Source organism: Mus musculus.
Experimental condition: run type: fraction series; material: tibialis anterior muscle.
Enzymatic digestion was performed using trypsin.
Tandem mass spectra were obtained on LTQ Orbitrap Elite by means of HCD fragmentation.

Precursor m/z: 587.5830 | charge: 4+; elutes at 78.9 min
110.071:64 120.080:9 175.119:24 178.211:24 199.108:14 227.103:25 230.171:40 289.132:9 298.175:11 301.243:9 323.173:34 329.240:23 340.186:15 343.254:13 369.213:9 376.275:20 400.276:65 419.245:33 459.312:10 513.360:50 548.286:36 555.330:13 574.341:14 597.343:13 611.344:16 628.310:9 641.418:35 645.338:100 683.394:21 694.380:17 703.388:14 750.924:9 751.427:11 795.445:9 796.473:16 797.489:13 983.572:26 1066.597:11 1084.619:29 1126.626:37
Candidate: [TMT6plex]-VAIQLNDTHPSLAIPELMR (strong, 90%)
Molecular formula: C101[13C]4H176N27[15N]O30S | Theoretical neutral mass: 2346.2932 Da | Explained intensity: 80% | Bonds covered: 13 of 18 | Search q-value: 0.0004 | Residues whose order the peaks leave open: L5-D7, P10-S11, L12-A13, L17-M18
Ion assignments:
y1 +R 175.119
y3 +LM 419.245
y4 +E 548.286
y5 +P 645.338
y5++ 323.173
y10 1126.626
b1 +[TMT6plex]-V 329.240
b2 +A 400.276
b3 +I 513.360
b4 +Q 641.418
b7 +LND 983.572
b8 +T 1084.619
b9++ +H 611.344
b11++ +PS 703.388
b13++ +LA 795.445
y2-NH3 289.132
y5-NH3 628.310
b11-H2O++ 694.380
b12-H2O++ 750.924
a1 301.243
internal-PE-CO 199.108
internal-PE 227.103
internal-PSL 298.175
internal-IPE 340.186
internal-PSLA 369.213
Imm-H 110.071
cleaved tag 230.171
Probable co-eluting peptide: [TMT6plex]-IPDQLVILDM[Oxidation]K[TMT6plex], charge 3, m/z 587.02; its peaks: y1 376.275, b3 555.330, b4 683.394, y4 751.427, b5 796.473